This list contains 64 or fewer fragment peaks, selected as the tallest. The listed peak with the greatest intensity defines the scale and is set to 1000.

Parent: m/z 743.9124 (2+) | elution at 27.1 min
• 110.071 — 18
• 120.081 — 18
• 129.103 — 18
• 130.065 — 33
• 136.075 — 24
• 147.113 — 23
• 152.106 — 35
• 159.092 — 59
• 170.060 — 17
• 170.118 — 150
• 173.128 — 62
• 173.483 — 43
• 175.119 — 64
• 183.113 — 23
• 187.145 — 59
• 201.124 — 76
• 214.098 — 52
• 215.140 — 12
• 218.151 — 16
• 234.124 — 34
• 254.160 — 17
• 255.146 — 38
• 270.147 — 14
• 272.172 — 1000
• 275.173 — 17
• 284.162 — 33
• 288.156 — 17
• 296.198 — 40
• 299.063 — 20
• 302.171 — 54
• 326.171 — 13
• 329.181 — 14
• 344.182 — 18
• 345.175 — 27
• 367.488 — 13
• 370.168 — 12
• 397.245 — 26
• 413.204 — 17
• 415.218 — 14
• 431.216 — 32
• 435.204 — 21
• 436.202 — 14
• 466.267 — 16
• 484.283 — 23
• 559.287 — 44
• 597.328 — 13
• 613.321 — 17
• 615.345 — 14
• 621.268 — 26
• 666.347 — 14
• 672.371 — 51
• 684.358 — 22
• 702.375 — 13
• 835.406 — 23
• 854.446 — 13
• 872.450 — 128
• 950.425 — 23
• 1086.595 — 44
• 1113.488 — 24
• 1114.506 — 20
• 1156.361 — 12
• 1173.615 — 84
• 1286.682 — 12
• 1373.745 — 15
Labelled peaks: 173.128 is a2, 175.119 is y1, 183.113 is b2-H2O, 187.145 is int IT-CO, 201.124 is b2, 215.140 is int IT, 254.160 is y2-H2O, 255.146 is y2-NH3, 270.147 is int SLS-H2O, 272.172 is y2, 284.162 is int SK(hib)-H2O, 288.156 is int SLS, 296.198 is b3-H2O, 302.171 is int SK(hib), 326.171 is int K(hib)E-H2O, 344.182 is int K(hib)E, 413.204 is int SK(hib)E-H2O, 415.218 is int K(hib)EA, 431.216 is int SK(hib)E, 559.287 is y5, 672.371 is y6, 854.446 is y8-H2O, 872.450 is y8, 1086.595 is y9, 1173.615 is y10, 1373.745 is y12
Rank 1: ISLSK(hib)EAITADPR (highly likely)
Precursor error: +4.3 ppm
Source protein: RasGAP-activating-like protein 1 (Rasal1, Q9Z268)
Protein positions: 87-99

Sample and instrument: organism=Mus musculus. Digestion protease: trypsin. Instrument used: Q Exactive Plus. Fragmentation used: HCD.